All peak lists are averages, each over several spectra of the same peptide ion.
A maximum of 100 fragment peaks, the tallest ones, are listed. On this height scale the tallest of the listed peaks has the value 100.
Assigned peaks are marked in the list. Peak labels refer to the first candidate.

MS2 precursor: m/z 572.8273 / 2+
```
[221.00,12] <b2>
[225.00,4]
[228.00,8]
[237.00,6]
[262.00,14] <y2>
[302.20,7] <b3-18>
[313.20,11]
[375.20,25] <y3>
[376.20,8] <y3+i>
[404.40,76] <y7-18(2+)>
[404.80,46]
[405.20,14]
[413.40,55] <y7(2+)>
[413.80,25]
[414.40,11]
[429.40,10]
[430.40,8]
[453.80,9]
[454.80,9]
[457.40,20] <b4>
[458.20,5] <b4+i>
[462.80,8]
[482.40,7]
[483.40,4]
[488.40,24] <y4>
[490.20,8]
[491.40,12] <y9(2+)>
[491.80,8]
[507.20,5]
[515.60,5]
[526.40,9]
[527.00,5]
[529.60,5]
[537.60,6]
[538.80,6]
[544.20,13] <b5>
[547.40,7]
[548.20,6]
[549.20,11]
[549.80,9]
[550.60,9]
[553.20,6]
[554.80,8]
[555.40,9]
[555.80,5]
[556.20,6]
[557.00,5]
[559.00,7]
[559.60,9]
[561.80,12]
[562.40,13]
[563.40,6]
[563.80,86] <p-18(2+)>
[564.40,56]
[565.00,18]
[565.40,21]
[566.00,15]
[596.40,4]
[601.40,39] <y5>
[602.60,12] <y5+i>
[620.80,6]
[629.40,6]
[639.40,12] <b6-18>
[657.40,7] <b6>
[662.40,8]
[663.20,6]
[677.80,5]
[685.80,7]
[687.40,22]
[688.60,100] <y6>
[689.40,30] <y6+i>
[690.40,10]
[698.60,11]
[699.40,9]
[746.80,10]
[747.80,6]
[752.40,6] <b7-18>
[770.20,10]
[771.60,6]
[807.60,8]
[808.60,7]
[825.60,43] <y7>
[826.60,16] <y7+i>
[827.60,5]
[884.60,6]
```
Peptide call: YGVHSLIISR - confident
Modified residues: none
Formula: C52H85N15O14
Calculated mass: 1143.6400 Da
Matched intensity: 50%

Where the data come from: This sample is of Danio rerio origin. Fragmentation: CID. Fragment masses are of low resolution, good to about 0.5 m/z.